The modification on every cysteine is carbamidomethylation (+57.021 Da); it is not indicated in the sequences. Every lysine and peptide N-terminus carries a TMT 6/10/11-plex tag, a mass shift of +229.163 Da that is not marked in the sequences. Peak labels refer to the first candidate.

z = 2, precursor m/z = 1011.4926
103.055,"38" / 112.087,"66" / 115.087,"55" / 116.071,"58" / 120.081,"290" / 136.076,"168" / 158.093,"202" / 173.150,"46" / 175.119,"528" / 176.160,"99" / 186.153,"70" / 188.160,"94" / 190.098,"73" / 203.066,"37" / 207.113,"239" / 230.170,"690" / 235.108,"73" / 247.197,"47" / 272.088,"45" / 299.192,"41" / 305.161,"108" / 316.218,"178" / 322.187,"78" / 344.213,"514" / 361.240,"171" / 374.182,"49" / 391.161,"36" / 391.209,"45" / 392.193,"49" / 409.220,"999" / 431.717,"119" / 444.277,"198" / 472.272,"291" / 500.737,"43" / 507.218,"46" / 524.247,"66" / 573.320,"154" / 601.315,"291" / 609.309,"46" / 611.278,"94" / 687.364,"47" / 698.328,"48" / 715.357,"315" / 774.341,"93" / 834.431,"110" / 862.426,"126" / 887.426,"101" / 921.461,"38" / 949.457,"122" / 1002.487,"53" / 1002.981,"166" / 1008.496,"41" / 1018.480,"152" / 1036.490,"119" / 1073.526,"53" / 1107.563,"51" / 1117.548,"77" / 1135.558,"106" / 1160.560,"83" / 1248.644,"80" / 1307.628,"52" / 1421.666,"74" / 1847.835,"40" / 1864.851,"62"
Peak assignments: 175.119: y1, 322.187: y2, 409.220: y3, 524.247: y4, 611.278: y5, 774.341: y6, 887.426: y7, 1073.526: y9, 1160.560: y10, 1307.628: y11, 1421.666: y12, 344.213: b1, 472.272: b2, 601.315: b3, 715.357: b4, 862.426: b5, 949.457: b6, 1036.490: b7, 1135.558: b8, 1248.644: b9, 158.093: y1-NH3, 305.161: y2-NH3, 391.209: y3-H2O, 392.193: y3-NH3, 507.218: y4-NH3, 698.328: b4-NH3, 1018.480: b7-H2O, 1117.548: b8-H2O, 316.218: a1, 444.277: a2, 573.320: a3, 687.364: a4, 834.431: a5, 921.461: a6, 1008.496: a7, 1107.563: a8, 1002.487: p-H2O²⁺, 1002.981: p-NH3²⁺, 203.066: int(SD), 207.113: int(FS-CO), 235.108: int(FS), 391.161: int(ENF), 112.087: imm(R-NH3), 120.081: imm(F), 136.076: imm(Y), 230.170: cleaved tag
Putative peptide: NQENFSSVLYSDSFR
Match probability: 0.99
Next best: -
Elemental formula: C86[13C]4H133N22[15N]O30
Monoisotopic mass: 2020.9693 Da
Error: +0.7 ppm
Taxon: Mus musculus
Neutral mass: 2020.971 Da
Residues whose order the peaks leave open: none

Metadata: The sample was obtained from Mus musculus. Proteolysis: trypsin. MS2 spectra: HCD, acquired on Q Exactive.